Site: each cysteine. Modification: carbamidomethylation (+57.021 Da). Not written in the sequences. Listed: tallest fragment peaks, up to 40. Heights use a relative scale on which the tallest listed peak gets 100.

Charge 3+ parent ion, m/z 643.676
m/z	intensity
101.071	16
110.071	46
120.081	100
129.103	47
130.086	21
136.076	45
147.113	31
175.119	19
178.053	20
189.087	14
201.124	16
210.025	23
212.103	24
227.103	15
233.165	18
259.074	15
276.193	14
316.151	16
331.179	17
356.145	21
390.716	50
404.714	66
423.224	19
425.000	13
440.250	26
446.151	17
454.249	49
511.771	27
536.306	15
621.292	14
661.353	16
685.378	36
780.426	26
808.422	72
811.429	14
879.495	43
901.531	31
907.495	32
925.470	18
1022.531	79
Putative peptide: HVRPGGGFVPNFQLFEK
Confidence in the match: very strong
Could also be: none
Monoisotopic mass: 1928.0057 Da
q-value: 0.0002
Measured neutral mass: 1928.006 Da
Fragment assignments: 147.113 (y1), 423.224 (y3), 536.306 (y4), 811.429 (y6), 925.470 (y7), 1022.531 (y8), 511.771 (y8++), 661.353 (b7), 331.179 (b7++), 808.422 (b8), 404.714 (b8++), 907.495 (b9), 454.249 (b9++), 129.103 (y1-H2O), 130.086 (y1-NH3), 780.426 (a8), 879.495 (a9), 212.103 (int(PN)), 101.071 (immonium Q), 110.071 (immonium H), 120.081 (immonium F)

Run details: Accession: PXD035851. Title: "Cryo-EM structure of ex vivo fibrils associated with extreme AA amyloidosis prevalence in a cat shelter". Sample: Felis catus. Conditions of this sample: strain: domestic short hair; material: kidney; health: AA amyloidosis with renal failure; setting: animal shelter. Peptides were produced with trypsin as the protease. The instrument in this experiment was Q Exactive; ions were fragmented by HCD.